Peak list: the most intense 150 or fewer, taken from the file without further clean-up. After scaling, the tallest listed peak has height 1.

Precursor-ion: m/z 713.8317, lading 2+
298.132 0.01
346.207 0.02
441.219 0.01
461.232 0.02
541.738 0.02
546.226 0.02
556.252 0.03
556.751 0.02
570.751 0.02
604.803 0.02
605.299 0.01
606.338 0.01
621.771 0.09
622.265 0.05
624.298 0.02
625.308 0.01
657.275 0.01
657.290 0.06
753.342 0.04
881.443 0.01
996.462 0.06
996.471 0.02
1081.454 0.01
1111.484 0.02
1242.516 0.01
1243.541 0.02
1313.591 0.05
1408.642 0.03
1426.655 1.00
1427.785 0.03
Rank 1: IAMN(deam)DKEYDQAK (confident, 99%)
Elemental formula: C60H95N15O23S
Calculated monoisotopic mass: 1425.6446 Da
Precursor mass error: +3.0 ppm
Bonds covered: 9 of 11
Precursor neutral mass: 1425.649 Da
Peak identities:
- 346.21: y3
- 461.23: y4
- 624.30: y5
- 753.34: y6
- 881.44: y7
- 441.22: y7^2
- 996.46: y8
- 1111.48: y9
- 556.25: y9^2
- 1242.52: y10
- 621.77: y10^2
- 1313.59: y11
- 657.29: y11^2
- 546.23: b5
- 1081.45: b9
- 1426.66: prec
- 556.75: y9^2 M+1

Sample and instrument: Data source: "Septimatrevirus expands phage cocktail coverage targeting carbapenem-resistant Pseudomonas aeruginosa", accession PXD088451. Digestion was done with trypsin. Run on timsTOF HT.